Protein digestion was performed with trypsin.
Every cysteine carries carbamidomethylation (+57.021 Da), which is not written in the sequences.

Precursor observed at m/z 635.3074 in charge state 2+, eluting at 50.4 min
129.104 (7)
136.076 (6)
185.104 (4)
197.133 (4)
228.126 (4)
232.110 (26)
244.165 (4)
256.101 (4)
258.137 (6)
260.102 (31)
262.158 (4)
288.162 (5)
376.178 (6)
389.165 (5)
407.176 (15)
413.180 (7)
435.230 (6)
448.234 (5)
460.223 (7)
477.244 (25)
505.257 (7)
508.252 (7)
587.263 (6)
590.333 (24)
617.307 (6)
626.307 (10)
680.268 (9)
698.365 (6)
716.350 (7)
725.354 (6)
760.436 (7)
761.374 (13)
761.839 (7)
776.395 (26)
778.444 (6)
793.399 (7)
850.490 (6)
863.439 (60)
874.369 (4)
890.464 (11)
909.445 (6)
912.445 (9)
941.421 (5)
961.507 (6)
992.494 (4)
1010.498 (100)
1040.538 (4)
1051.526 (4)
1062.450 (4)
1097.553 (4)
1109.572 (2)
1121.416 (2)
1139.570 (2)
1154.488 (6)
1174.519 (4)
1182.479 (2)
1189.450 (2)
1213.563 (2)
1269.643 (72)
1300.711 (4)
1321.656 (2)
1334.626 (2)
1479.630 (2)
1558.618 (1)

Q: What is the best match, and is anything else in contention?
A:
* CVFSWITSNR (90%)

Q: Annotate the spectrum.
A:
- y4, 477.24
- y5, 590.33
- y6, 776.40
- y7, 863.44
- y8, 1010.50
- y9, 1109.57
- b2, 260.10
- b3, 407.18
- b5, 680.27
- b6, 793.40
- y4-17, 460.22
- y8-18, 992.49
- b3-18, 389.17
- a2, 232.11
- precursor-18^2+, 626.31

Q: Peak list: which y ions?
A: y4, y5, y6, y7, y8 and y9.

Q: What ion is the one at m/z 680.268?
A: mz=680.268; ion=b5; description=the first 5 residues (CVFSW), charge 1+